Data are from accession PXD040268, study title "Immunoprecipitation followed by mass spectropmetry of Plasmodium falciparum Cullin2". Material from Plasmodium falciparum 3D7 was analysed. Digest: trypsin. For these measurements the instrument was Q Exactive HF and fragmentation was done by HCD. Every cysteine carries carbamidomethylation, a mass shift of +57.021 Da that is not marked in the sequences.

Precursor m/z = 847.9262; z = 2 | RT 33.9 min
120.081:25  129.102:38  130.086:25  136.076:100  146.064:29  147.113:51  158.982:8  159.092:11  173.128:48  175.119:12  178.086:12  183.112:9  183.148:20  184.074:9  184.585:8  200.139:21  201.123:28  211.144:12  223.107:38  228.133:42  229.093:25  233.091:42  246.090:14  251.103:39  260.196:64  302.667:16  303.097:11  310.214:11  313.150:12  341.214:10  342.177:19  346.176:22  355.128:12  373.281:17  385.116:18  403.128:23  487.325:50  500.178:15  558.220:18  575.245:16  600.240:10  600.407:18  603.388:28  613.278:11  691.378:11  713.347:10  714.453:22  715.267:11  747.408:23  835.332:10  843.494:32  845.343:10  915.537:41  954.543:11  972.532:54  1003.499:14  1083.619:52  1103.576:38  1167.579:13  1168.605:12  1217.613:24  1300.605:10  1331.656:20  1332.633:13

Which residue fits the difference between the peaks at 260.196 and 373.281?
The observed gap, 113.085, agrees with the residue mass of leucine or isoleucine (L/I), 113.084.

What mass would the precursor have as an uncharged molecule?
Mass (neutral) 1693.838 Da, computed as (m/z − 1.00728) × 2.

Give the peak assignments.
136.076 immonium Y, 260.196 y2, 972.532 y8, 147.113 y1, 487.325 y4, 173.128 int(SL-CO), 233.091 b2-H2O, 228.133 int(LN), 251.103 b2, 129.102 y1-H2O, 223.107 a2, 1103.576 y9, 843.494 y7, 201.123 int(SL), 229.093 int(NN), 130.086 y1-NH3, 1217.613 y10, 714.453 y6, 346.176 b3-H2O, 200.139 int(LN-CO), 1331.656 y11, 342.177 int(LNN), 600.407 y5, 373.281 y3, 575.245 b5-NH3, 246.090 int(NM), 835.332 b7-NH3, 183.112 int(SL-H2O)

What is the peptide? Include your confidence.
YSLNNMEENINILK - very strong, 99%

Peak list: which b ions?
b2.

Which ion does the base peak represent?
The peak at m/z 136.076 comes from immonium Y, that is, the immonium ion of tyrosine.

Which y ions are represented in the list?
y1, y2, y3, y4, y5, y6, y7, y8, y9, y10 and y11.

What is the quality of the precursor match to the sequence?
Calculated m/z: 847.9245; error: +2.0 ppm.